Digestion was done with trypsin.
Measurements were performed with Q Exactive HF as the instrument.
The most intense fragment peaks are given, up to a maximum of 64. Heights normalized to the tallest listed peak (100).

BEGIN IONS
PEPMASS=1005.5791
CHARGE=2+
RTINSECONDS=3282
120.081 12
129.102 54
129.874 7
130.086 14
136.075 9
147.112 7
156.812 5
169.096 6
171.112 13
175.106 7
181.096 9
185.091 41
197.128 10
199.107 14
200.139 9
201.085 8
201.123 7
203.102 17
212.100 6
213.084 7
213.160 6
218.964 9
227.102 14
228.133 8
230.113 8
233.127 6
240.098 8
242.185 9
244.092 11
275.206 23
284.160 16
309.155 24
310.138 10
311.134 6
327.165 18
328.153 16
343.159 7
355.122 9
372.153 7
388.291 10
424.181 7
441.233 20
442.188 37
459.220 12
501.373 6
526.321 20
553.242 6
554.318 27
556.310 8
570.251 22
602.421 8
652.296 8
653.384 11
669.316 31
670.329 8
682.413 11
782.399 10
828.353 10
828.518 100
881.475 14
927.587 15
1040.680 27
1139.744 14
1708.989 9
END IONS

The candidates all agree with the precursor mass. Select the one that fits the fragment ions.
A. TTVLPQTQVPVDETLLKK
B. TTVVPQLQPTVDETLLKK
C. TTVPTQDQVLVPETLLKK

C
Matching b and y ions: 7 for A, 7 for B and 11 for C.

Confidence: secure, 99%
Annotated peaks: 129.10 is y1-H2O; 130.09 is y1-NH3; 147.11 is y1; 175.11 is a2; 185.09 is b2-H2O; 203.10 is b2; 275.21 is y2; 284.16 is b3-H2O; 309.16 is PTQ-H2O internal; 327.17 is PTQ internal; 343.16 is DQV internal; 372.15 is QDQ internal; 388.29 is y3; 441.23 is PETL internal; 501.37 is y4; 554.32 is PETLL internal; 570.25 is PTQDQ internal; 602.42 is y5; 669.32 is PTQDQV internal; 682.41 is PETLLK internal; 828.52 is y7; 927.59 is y8; 1040.68 is y9; 1139.74 is y10; 1708.99 is y15